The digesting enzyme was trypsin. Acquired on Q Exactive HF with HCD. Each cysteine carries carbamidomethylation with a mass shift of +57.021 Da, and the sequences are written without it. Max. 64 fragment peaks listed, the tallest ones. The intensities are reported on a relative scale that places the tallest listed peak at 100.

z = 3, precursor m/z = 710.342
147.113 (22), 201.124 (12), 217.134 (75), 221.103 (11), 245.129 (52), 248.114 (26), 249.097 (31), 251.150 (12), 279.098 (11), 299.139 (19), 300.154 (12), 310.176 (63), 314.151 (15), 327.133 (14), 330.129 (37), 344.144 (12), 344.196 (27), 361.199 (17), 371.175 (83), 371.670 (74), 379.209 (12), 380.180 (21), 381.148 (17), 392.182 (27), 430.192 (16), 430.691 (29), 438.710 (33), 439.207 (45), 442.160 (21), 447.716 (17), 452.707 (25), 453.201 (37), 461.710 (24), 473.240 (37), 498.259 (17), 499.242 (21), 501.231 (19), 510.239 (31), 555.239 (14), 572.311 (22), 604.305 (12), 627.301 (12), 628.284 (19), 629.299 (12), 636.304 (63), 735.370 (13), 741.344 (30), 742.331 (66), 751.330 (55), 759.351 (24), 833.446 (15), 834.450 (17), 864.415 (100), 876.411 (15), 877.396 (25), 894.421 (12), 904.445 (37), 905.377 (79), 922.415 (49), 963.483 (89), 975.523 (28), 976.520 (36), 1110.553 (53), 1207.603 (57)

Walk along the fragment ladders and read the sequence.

The precursor has m/z 710.342 and charge 3+, which gives a neutral mass of 2128.004 Da.

y series, C-terminal end first, starting from the mass of water plus a proton (19.018):
y1 147.113: +128.095 = K
y2 310.176: +163.063 = Y
y3 473.240: +163.064 = Y
y4 636.304: +163.064 = Y
y5 751.330: +115.026 = D
y6 864.415: +113.085 = L/I
y7 963.483: +99.068 = V
y8 1110.553: +147.070 = F
y9 1207.603: +97.050 = P
Subtract the last y ion from the whole peptide (MH+): 921.41 = a gap of unknown composition

b series, reading in from the N-terminus, initial value a proton (1.007):
b? 379.209: +378.202 = a gap of unknown composition
b? 759.351: +380.142 = a gap of unknown composition
b? 922.415: +163.064 = Y

From these steps alone: [378.202 Da][380.142 Da]YPFVLDYYYK. Leu and Ile weigh the same, so both are written L.

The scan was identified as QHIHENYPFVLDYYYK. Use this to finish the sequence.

378.202 = QHI (calculated 378.202)
380.142 = HEN (calculated 380.144)
Peptide mass: 2128.005 Da (calculated).

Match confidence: 99%
Fragment assignments: 147.113 = y(1); 310.176 = y(2); 473.240 = y(3); 636.304 = y(4); 751.330 = y(5); 864.415 = y(6); 963.483 = y(7); 1110.553 = y(8); 1207.603 = y(9); 604.305 = y(9)++; 379.209 = b(3); 759.351 = b(6); 380.180 = b(6)++; 922.415 = b(7); 461.710 = b(7)++; 510.239 = b(8)++; 248.114 = b(2)-H2O; 249.097 = b(2)-NH3; 361.199 = b(3)-H2O; 498.259 = b(4)-H2O; 499.242 = b(4)-NH3; 627.301 = b(5)-H2O; 628.284 = b(5)-NH3; 314.151 = b(5)-H2O++; 741.344 = b(6)-H2O; 742.331 = b(6)-NH3; 371.175 = b(6)-H2O++; 371.670 = b(6)-NH3++; 452.707 = b(7)-H2O++; 453.201 = b(7)-NH3++; 501.231 = b(8)-H2O++; 894.421 = a(7); 217.134 = internal PF-CO; 245.129 = internal PF; 251.150 = internal HI; 279.098 = internal DY; 299.139 = internal YY-CO; 327.133 = internal YY; 344.196 = internal PFV; 392.182 = internal LDY; 442.160 = internal DYY; 572.311 = internal PFVLD; 735.370 = internal PFVLDY